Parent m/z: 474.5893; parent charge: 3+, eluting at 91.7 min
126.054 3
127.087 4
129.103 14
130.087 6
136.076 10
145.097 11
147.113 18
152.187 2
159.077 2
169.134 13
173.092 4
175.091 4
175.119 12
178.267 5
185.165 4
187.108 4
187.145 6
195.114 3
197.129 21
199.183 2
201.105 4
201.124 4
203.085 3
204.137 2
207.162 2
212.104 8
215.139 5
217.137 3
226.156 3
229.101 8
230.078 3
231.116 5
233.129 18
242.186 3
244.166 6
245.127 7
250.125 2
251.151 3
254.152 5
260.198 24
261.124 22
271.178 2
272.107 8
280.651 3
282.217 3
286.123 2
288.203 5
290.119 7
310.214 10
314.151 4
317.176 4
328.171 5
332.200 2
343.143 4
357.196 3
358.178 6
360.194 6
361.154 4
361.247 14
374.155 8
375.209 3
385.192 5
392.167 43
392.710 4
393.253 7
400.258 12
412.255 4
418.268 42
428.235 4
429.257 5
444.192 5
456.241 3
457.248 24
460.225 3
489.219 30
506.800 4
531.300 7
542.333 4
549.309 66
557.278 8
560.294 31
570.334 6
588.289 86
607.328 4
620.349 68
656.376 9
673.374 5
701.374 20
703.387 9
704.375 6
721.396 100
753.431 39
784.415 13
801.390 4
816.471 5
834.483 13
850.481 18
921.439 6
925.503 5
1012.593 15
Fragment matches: 129.10 is y1-H2O, 130.09 is y1-NH3, 136.08 is imm. Y, 145.10 is internal TA-CO, 147.11 is y1, 159.08 is internal GT, 169.13 is internal PV-CO, 173.09 is internal TA, 175.09 is internal AM-CO, 187.15 is internal IT-CO, 197.13 is internal PV, 201.11 is a2, 201.12 is y4-NH3²⁺, 203.09 is internal AM, 215.14 is internal IT, 229.10 is b2, 233.13 is internal PY-CO, 242.19 is y2-H2O, 260.20 is y2, 261.12 is internal PY, 272.11 is internal MGT-H2O, 290.12 is internal MGT, 310.21 is internal PVI, 358.18 is internal PYP, 360.19 is internal YPV, 361.15 is internal TAMG, 361.25 is y3, 374.16 is b3-H2O, 392.17 is b3, 400.26 is y4-H2O, 418.27 is y4, 457.25 is internal PYPV, 489.22 is b4, 506.80 is y10-H2O²⁺, 531.30 is y5-H2O, 549.31 is y5, 560.29 is a5, 570.33 is internal PYPVI, 588.29 is b5, 620.35 is y6, 673.37 is a6, 701.37 is b6, 703.39 is y7-H2O, 704.38 is y7-NH3, 721.40 is y7, 784.42 is b7-H2O, 816.47 is y8-H2O, 834.48 is y8, 1012.59 is y10-H2O
Top hit: MPYPVITAMGTLK
Confidence: 99%
Modified residues: none
Chemical formula: C65H108N14O17S2
Mass error: +0.2 ppm
Explained intensity: 77%
Bond coverage: 11 of 12
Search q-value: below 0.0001
Order not fixed by the main ion series: M1-P2

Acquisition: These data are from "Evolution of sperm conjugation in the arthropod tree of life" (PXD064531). Conditions of this sample: organism: Cuerna striata; material: spermatostyles (pooled from several males); extract: SDS-PAGE gel slice, in-gel tryptic digest; fraction: gel slice 4. For digestion, trypsin was used. The instrument in this experiment was Orbitrap Fusion Lumos.